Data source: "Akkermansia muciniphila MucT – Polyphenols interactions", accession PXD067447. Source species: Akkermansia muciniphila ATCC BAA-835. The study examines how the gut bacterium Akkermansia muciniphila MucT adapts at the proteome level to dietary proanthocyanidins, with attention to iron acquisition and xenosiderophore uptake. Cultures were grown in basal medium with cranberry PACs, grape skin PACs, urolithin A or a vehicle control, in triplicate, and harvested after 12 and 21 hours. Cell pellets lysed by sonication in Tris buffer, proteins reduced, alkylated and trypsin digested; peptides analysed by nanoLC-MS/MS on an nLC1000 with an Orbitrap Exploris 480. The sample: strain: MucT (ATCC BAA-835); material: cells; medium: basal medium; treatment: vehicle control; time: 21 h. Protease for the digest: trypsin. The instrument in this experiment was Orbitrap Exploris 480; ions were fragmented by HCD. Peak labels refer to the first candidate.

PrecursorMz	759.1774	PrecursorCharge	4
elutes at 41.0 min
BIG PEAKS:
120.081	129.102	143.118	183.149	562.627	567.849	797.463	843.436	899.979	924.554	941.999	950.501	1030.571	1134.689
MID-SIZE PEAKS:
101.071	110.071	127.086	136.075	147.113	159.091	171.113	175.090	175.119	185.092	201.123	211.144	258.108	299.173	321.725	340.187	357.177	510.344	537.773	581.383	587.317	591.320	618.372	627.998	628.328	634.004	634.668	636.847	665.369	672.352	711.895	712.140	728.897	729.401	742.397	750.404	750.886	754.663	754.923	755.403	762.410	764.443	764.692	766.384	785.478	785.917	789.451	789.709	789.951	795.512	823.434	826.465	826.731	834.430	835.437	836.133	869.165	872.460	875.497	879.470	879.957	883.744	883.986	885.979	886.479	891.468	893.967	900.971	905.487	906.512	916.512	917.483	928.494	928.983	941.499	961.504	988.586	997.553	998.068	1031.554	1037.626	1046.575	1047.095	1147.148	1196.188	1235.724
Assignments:
| m/z | ion |
|---|---|
| 147.113 | y1 +K |
| 510.344 | y4 +HLL |
| 581.383 | y5 +A |
| 795.512 | y7 +TI |
| 924.554 | y8 +E |
| 1037.626 | y9 +I |
| 1134.689 | y10 +P |
| 567.849 | y10 2+ |
| 1235.724 | y11 +T |
| 618.372 | y11 2+ |
| 789.451 | y14 2+ +NDL |
| 537.773 | b9 2+ |
| 636.847 | b11 2+ +VV |
| 672.352 | b12 2+ +A |
| 728.897 | b13 2+ +I |
| 785.917 | b14 2+ +N |
| 843.436 | b15 2+ +D |
| 562.627 | b15 3+ |
| 899.979 | b16 2+ +L |
| 950.501 | b17 2+ +T |
| 634.004 | b17 3+ |
| 129.102 | y1-H2O |
| 628.328 | b11-NH3 2+ |
| 834.430 | b15-H2O 2+ |
| 891.468 | b16-NH3 2+ |
| 941.499 | b17-H2O 2+ |
| 941.999 | b17-NH3 2+ |
| 1046.575 | b19-H2O 2+ |
| 175.090 | a2 |
| 754.663 | precursor-H2O 4+ |
| 754.923 | precursor-NH3 4+ |
| 143.118 | internal VA-CO |
| 171.113 | internal VA |
| 183.149 | internal PI-CO |
| 211.144 | internal PI |
| 299.173 | internal AIN |
| 340.187 | internal PIE |
| 110.071 | Imm-H |
| 729.401 | b13 2+ isotope |
| 789.951 | y14 2+ isotope |
Best candidate: AMSKEERNKVVAINDLTPIETIAHLLK
Match confidence: near certain
Modified residues: none | Formula: C133H229N37O41S | Precursor mass error: +3.7 ppm | Matched intensity: 56% | Cleavages seen: 14 of 26 | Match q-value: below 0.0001 | From protein: Glyceraldehyde-3-phosphate dehydrogenase (Amuc_1417, B2UKW7) | Position in protein: 19-45 | Taxon: Akkermansia muciniphila | Precursor neutral mass: 3032.680 Da